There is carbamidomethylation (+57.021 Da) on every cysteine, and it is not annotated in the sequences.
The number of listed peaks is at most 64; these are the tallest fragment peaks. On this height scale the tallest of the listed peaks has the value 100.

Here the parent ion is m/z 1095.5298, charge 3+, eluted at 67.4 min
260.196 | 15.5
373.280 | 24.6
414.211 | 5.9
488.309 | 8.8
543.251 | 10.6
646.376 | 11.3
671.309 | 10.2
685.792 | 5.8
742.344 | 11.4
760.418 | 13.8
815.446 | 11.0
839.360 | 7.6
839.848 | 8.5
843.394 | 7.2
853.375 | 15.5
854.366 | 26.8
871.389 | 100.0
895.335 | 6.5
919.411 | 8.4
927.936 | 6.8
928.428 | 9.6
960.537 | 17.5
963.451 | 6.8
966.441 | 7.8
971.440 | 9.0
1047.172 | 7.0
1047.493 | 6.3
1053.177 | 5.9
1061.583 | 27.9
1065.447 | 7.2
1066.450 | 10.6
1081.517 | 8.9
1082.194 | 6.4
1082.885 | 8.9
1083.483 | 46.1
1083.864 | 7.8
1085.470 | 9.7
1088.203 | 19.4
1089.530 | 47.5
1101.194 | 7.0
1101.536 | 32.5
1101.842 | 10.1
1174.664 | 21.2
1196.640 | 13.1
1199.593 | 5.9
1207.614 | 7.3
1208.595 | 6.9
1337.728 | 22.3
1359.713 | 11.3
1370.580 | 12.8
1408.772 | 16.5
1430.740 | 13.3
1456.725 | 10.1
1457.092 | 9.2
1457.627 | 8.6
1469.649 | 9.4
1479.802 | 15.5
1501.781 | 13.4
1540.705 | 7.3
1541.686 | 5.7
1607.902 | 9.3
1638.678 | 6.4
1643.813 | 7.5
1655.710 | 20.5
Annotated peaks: nothing assigned
Matches: no peptide assigned

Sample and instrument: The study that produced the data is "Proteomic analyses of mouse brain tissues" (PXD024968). Species: Mus musculus. enzyme=trypsin. The fragmentation method was HCD, and the measurements were made on Q Exactive HF.